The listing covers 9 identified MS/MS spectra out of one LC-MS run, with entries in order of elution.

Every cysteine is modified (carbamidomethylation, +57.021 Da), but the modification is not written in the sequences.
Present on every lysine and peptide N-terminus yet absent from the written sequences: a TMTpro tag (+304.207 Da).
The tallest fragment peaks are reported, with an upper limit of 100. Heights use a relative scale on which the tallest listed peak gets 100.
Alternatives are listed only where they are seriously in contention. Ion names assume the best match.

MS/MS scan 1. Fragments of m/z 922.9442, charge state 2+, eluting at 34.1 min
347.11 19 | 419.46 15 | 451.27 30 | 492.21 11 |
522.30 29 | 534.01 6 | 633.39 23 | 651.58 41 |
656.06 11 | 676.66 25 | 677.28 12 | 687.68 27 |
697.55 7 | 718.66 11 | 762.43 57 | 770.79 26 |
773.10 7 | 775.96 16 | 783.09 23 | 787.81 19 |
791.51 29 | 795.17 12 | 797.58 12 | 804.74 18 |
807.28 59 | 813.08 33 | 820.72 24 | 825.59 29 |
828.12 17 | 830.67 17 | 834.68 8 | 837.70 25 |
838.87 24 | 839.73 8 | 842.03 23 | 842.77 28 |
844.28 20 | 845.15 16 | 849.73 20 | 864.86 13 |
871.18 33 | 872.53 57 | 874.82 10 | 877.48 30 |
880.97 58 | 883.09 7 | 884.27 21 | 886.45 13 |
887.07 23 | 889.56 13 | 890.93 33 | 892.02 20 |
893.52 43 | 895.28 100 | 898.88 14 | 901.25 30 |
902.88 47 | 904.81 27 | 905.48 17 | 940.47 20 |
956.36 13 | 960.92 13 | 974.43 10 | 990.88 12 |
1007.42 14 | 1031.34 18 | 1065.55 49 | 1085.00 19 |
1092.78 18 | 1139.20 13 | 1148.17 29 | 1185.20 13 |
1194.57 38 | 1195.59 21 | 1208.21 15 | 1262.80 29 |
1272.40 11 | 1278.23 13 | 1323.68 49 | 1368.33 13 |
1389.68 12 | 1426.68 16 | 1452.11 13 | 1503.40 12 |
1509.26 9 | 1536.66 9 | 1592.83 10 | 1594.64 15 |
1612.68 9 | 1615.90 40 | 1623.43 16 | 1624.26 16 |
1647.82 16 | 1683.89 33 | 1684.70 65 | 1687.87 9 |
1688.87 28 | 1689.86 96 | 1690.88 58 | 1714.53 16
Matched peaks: 451.27 -> y1 | 522.30 -> y2 | 651.58 -> y3 | 974.43 -> y5 | 1426.68 -> y8 | 419.46 -> b1 | 871.18 -> b4 | 1031.34 -> b5 | 1194.57 -> b6 | 1323.68 -> b7 | 633.39 -> y3-H2O | 1195.59 -> b6 isotope
Best match: NYCECYEAK
P(correct): 90%
Alternative assignments: none
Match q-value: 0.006
Species: Homo sapiens
Residues the ladder does not order: Y2-E4

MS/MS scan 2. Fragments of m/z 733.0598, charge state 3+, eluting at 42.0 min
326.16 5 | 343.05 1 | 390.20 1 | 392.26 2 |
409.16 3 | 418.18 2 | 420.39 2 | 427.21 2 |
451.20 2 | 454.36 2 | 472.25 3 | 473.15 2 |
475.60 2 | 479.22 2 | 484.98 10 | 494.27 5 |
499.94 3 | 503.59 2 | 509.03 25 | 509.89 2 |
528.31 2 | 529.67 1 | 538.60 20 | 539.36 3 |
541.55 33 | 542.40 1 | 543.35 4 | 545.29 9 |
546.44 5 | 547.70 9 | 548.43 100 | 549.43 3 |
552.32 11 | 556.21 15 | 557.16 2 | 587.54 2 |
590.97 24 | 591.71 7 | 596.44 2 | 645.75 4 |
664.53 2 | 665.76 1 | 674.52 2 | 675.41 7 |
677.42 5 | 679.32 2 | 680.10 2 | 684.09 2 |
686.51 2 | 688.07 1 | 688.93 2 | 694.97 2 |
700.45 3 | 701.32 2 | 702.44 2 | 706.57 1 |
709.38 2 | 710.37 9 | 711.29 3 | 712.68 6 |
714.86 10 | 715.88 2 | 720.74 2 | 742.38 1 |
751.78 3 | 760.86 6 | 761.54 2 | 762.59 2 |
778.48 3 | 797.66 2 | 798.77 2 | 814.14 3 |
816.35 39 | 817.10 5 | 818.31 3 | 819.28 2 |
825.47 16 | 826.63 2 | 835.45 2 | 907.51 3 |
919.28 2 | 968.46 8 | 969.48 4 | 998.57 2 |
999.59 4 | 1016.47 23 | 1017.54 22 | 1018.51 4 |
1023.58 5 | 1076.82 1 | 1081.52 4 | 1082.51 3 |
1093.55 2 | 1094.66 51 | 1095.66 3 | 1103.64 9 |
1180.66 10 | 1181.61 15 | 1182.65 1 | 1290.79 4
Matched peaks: 548.43 -> y2 | 677.42 -> y3 | 778.48 -> y4 | 907.51 -> y5 | 1103.64 -> y7 | 552.32 -> y7^2+ | 479.22 -> b2 | 675.41 -> b4 | 835.45 -> b5 | 1023.58 -> b7 | 1094.66 -> b8 | 547.70 -> b8^2+ | 596.44 -> b9^2+ | 1290.79 -> b10 | 710.37 -> b11^2+ | 825.47 -> b13^2+ | 816.35 -> b13-H2O^2+ | 549.43 -> y2 isotope | 1095.66 -> b8 isotope
Best match: SSPVCSTAPVETEPK
P(correct): 99%
Alternative assignments: none
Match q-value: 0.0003
Species: Homo sapiens
Residues the ladder does not order: S1-S2, P3-V4, S6-T7, P14-K15

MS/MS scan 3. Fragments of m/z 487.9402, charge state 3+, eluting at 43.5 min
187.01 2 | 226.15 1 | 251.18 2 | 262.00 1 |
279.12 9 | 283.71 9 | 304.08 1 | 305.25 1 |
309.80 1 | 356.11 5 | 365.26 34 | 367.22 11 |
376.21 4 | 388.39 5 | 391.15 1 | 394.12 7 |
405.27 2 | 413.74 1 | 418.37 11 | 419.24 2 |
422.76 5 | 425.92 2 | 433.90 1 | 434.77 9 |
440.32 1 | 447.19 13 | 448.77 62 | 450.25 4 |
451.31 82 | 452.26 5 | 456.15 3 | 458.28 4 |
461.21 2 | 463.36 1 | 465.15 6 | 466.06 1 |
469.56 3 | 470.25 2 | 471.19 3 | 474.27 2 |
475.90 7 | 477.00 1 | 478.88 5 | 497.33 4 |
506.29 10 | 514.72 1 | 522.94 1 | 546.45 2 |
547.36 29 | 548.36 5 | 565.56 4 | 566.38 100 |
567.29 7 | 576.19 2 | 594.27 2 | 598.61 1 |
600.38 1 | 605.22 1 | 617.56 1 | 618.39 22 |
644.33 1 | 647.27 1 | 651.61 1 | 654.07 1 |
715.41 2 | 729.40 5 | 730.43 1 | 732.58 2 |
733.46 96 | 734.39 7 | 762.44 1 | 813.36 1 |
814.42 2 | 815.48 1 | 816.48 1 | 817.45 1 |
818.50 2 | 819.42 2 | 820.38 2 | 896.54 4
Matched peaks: 451.31 -> y1 | 566.38 -> y2 | 283.71 -> y2^2+ | 729.40 -> y3 | 365.26 -> y3^2+ | 422.76 -> y4^2+ | 458.28 -> y5^2+ | 418.37 -> b1 | 547.36 -> b2 | 618.39 -> b3 | 733.46 -> b4 | 367.22 -> b4^2+ | 896.54 -> b5 | 448.77 -> b5^2+ | 506.29 -> b6^2+ | 715.41 -> b4-H2O | 497.33 -> b6-H2O^2+ | 419.24 -> b1 isotope | 452.26 -> y1 isotope | 567.29 -> y2 isotope | 730.43 -> y3 isotope | 734.39 -> b4 isotope
Best match: LEADYDK
P(correct): 99%
Alternative assignments: none
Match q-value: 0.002
Species: Homo sapiens
Residues the ladder does not order: none

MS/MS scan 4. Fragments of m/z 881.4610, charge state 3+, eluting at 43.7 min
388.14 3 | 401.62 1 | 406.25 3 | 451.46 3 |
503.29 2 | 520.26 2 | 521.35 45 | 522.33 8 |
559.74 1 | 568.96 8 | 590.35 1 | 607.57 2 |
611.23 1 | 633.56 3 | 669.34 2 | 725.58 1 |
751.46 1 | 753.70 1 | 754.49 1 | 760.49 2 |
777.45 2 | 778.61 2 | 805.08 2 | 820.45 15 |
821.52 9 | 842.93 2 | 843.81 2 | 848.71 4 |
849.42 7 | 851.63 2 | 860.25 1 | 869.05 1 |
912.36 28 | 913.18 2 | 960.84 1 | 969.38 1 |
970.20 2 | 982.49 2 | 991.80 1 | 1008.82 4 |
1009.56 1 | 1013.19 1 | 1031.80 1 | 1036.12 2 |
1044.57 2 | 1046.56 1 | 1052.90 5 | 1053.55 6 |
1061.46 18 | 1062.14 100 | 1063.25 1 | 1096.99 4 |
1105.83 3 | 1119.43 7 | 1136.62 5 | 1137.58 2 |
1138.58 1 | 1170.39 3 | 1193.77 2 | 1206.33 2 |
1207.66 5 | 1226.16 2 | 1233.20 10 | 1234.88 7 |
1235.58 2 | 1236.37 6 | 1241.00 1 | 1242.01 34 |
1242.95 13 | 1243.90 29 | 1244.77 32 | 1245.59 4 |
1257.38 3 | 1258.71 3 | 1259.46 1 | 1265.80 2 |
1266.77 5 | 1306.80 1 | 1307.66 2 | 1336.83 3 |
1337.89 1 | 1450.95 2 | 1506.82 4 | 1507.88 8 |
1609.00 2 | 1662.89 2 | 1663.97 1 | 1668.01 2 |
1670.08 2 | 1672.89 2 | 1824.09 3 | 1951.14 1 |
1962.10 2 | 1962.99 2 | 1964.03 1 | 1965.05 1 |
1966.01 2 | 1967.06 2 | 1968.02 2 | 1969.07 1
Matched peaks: 451.46 -> y1 | 777.45 -> y4 | 848.71 -> y5 | 1265.80 -> y8 | 633.56 -> y8^2+ | 1336.83 -> y9 | 912.36 -> y14^2+ | 1061.46 -> y17^2+ | 406.25 -> b1 | 521.35 -> b2 | 820.45 -> b5 | 522.33 -> b2 isotope | 821.52 -> b5 isotope | 1337.89 -> y9 isotope
Best match: TDPSDSQTGLAEQCAGIRK
P(correct): 99%
Alternative assignments: none
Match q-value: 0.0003
Species: Homo sapiens
Residues the ladder does not order: P3-D5, S6-L10, E12-C14, G16-R18

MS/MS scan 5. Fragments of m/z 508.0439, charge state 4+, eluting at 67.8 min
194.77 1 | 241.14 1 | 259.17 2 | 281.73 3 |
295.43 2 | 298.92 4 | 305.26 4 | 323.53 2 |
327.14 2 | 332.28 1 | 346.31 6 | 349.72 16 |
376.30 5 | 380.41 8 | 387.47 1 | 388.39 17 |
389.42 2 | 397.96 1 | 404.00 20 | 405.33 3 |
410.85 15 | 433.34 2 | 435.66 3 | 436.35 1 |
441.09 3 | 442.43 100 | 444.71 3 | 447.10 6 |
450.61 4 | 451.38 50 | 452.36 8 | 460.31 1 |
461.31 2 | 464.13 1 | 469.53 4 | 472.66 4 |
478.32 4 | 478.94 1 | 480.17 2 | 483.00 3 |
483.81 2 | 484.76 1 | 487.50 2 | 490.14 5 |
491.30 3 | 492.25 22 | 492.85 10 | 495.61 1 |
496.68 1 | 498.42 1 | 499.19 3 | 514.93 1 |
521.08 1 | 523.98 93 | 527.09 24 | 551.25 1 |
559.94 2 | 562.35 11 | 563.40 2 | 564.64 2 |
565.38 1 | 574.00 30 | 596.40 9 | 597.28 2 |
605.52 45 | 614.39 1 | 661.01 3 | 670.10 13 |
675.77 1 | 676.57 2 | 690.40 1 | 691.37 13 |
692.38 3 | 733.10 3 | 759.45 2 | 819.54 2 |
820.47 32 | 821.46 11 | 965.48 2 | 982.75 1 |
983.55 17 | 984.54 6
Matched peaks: 451.38 -> y1 | 442.43 -> y2^2+ | 523.98 -> y3^2+ | 605.52 -> y4^2+ | 404.00 -> y4^3+ | 670.10 -> y5^2+ | 376.30 -> b1 | 562.35 -> b2 | 691.37 -> b3 | 820.47 -> b4 | 410.85 -> b4^2+ | 983.55 -> b5 | 492.25 -> b5^2+ | 574.00 -> b6^2+ | 661.01 -> y5-H2O^2+ | 452.36 -> y1 isotope | 563.40 -> b2 isotope | 692.38 -> b3 isotope | 821.46 -> b4 isotope | 984.54 -> b5 isotope
Best match: AWEEYYKK
P(correct): 99%
Alternative assignments: none
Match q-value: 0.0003
Residues the ladder does not order: none

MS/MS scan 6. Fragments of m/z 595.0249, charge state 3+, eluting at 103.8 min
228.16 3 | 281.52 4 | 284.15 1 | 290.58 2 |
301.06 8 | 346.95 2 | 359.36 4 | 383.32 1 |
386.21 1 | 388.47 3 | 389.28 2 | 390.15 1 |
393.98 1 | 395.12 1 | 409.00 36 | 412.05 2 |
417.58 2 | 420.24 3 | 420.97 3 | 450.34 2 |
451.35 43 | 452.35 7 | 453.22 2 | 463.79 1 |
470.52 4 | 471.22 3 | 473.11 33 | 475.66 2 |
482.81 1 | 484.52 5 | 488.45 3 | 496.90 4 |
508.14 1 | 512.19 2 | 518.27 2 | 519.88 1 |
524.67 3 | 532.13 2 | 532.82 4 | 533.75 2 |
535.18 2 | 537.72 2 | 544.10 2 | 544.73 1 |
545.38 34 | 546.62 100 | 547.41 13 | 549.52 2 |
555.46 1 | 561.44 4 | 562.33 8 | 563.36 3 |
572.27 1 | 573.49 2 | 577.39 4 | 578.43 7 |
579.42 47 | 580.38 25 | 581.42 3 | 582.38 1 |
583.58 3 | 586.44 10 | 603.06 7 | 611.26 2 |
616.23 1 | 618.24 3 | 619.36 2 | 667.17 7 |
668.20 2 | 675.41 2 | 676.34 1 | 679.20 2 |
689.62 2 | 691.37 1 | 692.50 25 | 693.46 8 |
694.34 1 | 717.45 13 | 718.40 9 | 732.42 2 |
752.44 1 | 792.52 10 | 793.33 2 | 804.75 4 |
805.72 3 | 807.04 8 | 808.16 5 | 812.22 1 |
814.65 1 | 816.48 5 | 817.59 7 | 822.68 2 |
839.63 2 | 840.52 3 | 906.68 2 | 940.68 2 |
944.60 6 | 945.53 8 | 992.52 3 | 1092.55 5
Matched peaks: 451.35 -> y1 | 579.42 -> y2 | 692.50 -> y3 | 484.52 -> y5^2+ | 583.58 -> y7^2+ | 717.45 -> b4 | 816.48 -> b5 | 409.00 -> b5^2+ | 944.60 -> b6 | 473.11 -> b6^2+ | 546.62 -> b7^2+ | 603.06 -> b8^2+ | 561.44 -> y2-H2O | 562.33 -> y2-NH3 | 452.35 -> y1 isotope | 563.36 -> y2-NH3 isotope | 693.46 -> y3 isotope
Best match: SPEVVQFLQK
P(correct): 99%
Alternative assignments: none
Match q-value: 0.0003
Species: Homo sapiens
Residues the ladder does not order: S1-E3

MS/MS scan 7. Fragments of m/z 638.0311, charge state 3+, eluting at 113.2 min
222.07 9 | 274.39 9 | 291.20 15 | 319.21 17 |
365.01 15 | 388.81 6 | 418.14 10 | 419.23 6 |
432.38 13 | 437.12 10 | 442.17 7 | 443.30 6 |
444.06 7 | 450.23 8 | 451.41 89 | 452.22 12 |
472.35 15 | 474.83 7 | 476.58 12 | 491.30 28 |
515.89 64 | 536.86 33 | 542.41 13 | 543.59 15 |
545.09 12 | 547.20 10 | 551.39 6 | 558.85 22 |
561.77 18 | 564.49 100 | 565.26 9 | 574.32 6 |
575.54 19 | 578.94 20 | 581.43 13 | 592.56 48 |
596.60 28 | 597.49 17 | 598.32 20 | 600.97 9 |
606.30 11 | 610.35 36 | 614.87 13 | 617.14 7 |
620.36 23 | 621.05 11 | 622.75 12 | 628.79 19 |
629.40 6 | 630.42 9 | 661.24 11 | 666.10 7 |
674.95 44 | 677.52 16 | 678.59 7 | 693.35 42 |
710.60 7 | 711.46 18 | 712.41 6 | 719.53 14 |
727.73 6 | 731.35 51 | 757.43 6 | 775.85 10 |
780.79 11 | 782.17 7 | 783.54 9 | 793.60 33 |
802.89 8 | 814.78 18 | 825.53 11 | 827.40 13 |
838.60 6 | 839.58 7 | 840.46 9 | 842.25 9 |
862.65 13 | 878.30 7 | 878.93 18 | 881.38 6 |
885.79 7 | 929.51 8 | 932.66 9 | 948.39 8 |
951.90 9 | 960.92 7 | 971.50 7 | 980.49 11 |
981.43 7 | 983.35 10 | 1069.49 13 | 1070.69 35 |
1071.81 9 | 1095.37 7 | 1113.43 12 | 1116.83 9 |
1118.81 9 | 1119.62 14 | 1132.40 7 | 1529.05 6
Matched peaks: 451.41 -> y1 | 564.49 -> y2 | 693.35 -> y3 | 840.46 -> y4 | 1070.69 -> y6 | 592.56 -> y7^2+ | 661.24 -> y8^2+ | 474.83 -> y9^3+ | 491.30 -> b1 | 472.35 -> b5^2+ | 536.86 -> b6^2+ | 610.35 -> b7^2+ | 674.95 -> b8^2+ | 731.35 -> b9^2+ | 574.32 -> b2-H2O | 666.10 -> b8-H2O^2+ | 711.46 -> y9^2+ or b3-H2O | 452.22 -> y1 isotope | 1071.81 -> y6 isotope
Best match: WTHLTEFELK
P(correct): 99%
Alternative assignments: none
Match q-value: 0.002
Species: Homo sapiens
Residues the ladder does not order: none

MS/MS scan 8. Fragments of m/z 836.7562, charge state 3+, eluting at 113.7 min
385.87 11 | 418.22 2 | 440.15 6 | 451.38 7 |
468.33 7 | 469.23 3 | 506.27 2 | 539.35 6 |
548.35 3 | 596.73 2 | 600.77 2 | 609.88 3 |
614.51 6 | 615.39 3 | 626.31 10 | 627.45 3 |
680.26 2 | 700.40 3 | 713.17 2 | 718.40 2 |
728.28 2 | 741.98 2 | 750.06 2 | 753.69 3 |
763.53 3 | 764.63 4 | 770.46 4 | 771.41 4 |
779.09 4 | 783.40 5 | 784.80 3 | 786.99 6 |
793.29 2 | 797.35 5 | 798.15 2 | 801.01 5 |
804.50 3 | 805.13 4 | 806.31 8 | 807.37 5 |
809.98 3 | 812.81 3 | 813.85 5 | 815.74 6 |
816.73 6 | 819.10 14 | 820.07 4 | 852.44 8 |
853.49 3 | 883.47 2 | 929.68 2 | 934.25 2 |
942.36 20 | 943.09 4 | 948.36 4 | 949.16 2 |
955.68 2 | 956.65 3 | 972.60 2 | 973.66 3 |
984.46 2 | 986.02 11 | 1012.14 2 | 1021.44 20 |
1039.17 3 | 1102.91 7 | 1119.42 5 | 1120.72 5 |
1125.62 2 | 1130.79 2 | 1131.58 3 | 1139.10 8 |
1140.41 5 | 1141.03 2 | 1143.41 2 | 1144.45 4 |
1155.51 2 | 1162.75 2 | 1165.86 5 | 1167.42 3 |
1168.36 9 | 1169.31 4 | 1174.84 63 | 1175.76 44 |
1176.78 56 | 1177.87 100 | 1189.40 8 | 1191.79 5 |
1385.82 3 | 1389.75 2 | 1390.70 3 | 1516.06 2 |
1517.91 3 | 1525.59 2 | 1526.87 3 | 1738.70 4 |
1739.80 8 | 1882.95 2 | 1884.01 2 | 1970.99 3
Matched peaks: 451.38 -> y1 | 614.51 -> y2 | 770.46 -> y3 | 385.87 -> y3^2+ | 972.60 -> y5 | 609.88 -> y7^2+ | 763.53 -> y9^2+ | 1882.95 -> y12 | 942.36 -> y12^2+ | 1021.44 -> y14^2+ | 468.33 -> b1 | 539.35 -> b2 | 626.31 -> b3 | 852.44 -> b5 | 1389.75 -> b9 | 469.23 -> b1 isotope | 615.39 -> y2 isotope | 627.45 -> b3 isotope | 853.49 -> b5 isotope | 1884.01 -> y12 isotope
Best match: YASPEMCFVFSDRYK
P(correct): 99%
Alternative assignments: none
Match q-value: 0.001
Species: Homo sapiens
Residues the ladder does not order: P4-E5, C7-F8, S11-D12

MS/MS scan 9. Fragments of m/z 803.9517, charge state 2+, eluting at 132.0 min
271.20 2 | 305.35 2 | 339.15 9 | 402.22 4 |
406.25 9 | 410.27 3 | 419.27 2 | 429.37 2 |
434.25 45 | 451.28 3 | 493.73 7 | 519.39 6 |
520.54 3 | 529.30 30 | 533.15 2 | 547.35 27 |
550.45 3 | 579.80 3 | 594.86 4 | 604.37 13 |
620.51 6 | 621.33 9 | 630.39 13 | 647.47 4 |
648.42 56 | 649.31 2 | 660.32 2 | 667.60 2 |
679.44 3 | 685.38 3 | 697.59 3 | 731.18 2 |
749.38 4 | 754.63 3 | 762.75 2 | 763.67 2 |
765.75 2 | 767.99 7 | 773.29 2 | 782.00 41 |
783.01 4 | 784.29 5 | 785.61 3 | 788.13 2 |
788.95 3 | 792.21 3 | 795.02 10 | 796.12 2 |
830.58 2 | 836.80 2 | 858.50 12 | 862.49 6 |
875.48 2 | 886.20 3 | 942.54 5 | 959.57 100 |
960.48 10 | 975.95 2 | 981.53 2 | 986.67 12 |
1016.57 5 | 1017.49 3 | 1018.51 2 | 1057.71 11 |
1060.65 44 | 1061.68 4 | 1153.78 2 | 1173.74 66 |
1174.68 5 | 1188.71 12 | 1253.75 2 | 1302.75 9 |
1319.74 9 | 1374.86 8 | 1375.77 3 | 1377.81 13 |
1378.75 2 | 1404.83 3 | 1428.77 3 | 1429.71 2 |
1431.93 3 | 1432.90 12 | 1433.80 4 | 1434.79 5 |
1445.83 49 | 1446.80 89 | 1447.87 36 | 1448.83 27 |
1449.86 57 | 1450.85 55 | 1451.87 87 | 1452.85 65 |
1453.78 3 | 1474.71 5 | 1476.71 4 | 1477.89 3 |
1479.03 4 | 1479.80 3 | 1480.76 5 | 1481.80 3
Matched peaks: 419.27 -> y3 | 550.45 -> y4 | 621.33 -> y5 | 749.38 -> y6 | 862.49 -> y7 | 959.57 -> y8 | 1060.65 -> y9 | 1173.74 -> y10 | 434.25 -> b1 | 547.35 -> b2 | 648.42 -> b3 | 858.50 -> b5 | 986.67 -> b6 | 1057.71 -> b7 | 1188.71 -> b8 | 1319.74 -> b9 | 1432.90 -> b10 | 271.20 -> y2-NH3 | 604.37 -> y5-NH3 | 942.54 -> y8-NH3 | 529.30 -> b2-H2O | 630.39 -> b3-H2O | 1302.75 -> b9-NH3 | 406.25 -> a1 | 519.39 -> a2 | 620.51 -> a3 | 830.58 -> a5 | 1404.83 -> a10 | 795.02 -> precursor-H2O^2+ | 649.31 -> b3 isotope | 960.48 -> y8 isotope | 1061.68 -> y9 isotope | 1174.68 -> y10 isotope | 1433.80 -> b10 isotope
Best match: ELTPLQAMMLR
P(correct): 99%
Alternative assignments: none
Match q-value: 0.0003
Species: Homo sapiens
Residues the ladder does not order: none

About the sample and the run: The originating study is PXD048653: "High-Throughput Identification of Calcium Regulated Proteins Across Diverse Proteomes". The sample comes from Homo sapiens. Recorded for this sample: strain: HEK293T; material: cell lysate, soluble fraction after heating; treatment: thermal gradient 42-62 °C (PISA); fraction: 2. The peptides come from proteins digested with trypsin. Acquired on Orbitrap Eclipse with CID. Fragment masses are of low resolution, good to about 0.5 m/z.